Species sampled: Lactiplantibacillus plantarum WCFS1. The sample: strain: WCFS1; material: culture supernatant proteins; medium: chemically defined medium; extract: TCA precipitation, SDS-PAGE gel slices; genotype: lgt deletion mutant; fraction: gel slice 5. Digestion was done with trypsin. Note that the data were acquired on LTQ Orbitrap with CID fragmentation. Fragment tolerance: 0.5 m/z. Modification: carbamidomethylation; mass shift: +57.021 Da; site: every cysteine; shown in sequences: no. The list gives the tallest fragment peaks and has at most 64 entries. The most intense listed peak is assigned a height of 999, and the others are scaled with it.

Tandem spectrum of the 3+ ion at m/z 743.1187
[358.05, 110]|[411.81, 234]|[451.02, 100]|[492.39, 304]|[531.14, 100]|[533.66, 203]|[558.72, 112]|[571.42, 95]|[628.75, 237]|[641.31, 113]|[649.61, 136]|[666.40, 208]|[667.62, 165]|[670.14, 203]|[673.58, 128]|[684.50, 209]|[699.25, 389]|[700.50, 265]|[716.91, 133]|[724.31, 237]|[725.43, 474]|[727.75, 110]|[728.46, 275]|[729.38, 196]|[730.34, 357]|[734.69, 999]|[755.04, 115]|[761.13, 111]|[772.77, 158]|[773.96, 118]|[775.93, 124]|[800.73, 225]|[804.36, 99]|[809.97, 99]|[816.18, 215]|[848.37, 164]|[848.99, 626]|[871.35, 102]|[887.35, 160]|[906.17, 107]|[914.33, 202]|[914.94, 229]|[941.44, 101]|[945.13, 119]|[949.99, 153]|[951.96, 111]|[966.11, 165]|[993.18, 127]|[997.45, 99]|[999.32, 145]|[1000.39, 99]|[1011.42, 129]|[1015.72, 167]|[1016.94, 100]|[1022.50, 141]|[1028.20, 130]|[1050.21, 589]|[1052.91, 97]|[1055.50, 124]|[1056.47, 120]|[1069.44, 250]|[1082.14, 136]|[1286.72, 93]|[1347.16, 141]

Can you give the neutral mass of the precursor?
The neutral mass is 2226.334 Da, from (m/z − 1.00728) × 3.

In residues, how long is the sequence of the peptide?
A total of 22 residues.

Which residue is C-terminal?
That is lysine (K).

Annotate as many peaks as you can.
y10: 1015.72
y13: 1286.72
y16++: 800.73
y17++: 848.99
y21++: 1050.21
b17++: 871.35

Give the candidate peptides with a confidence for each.
KTTTVPTLVTAVTDLKAAGLVK (prob. 99%)

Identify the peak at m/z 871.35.
m/z 871.35: b17++, the first 17 residues (KTTTVPTLVTAVTDLKA), charge 2+.

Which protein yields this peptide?
ABC transporter, substrate binding protein (lp_2974, F9USA6), residues 111 to 132.

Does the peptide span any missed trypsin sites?
2 skipped, after K1 and K16.